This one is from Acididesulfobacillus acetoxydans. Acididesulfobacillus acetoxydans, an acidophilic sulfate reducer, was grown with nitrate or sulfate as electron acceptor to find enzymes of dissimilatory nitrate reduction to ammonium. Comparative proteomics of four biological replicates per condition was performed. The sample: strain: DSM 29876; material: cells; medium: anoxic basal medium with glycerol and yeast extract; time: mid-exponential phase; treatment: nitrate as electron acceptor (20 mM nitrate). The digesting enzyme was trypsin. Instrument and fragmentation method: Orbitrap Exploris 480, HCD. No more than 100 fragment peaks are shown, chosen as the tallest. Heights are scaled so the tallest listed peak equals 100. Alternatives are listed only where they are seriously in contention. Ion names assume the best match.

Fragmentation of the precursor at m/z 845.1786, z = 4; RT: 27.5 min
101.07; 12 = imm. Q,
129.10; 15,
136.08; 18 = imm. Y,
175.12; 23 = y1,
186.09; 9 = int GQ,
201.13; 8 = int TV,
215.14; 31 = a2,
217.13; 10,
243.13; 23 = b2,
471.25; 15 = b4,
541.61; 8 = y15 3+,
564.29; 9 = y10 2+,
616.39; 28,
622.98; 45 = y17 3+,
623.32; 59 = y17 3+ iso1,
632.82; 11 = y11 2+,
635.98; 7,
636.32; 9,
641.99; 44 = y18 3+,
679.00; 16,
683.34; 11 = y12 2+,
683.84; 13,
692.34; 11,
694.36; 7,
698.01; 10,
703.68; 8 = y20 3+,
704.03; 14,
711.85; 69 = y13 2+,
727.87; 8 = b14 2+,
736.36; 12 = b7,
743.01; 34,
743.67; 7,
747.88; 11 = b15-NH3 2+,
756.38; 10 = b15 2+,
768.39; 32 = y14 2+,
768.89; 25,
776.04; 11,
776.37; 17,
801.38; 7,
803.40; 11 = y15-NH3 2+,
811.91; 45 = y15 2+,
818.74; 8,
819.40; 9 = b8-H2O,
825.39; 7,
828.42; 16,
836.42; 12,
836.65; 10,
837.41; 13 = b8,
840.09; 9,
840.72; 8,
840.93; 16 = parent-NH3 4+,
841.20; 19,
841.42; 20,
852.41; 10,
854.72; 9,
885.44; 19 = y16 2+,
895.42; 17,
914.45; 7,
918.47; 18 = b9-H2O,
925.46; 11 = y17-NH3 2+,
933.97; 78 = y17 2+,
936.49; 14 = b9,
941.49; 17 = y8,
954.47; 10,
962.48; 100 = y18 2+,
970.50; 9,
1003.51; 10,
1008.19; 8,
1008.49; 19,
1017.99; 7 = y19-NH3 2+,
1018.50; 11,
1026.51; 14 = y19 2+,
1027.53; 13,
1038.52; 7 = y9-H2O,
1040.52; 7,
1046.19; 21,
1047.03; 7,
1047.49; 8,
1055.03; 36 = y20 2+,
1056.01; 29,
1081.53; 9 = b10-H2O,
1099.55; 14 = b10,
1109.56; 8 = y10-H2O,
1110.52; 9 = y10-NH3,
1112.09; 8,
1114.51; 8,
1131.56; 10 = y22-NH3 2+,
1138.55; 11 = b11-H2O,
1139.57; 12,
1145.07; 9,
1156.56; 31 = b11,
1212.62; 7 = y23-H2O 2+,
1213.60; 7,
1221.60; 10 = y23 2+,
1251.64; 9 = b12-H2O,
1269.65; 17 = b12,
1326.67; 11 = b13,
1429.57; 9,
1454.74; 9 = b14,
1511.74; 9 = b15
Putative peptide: ELIDAGHTVYGLGQGPFSLGTHADNVPQRGDR [confident, 99%]
Elemental formula: C146H225N45O48; Mass error: +9.0 ppm; Share of listed intensity explained: 64%; Bond coverage: 20 of 31; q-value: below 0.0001; Protein: GDP-6-deoxy-D-mannose reductase (DEACI_0201, A0A8S0Y1K7); Species: Acididesulfobacillus acetoxydans; Neutral mass: 3376.685 Da; Residues whose order the peaks leave open: E1-L2, I3-D4, A5-H7, A23-D24, N25-D31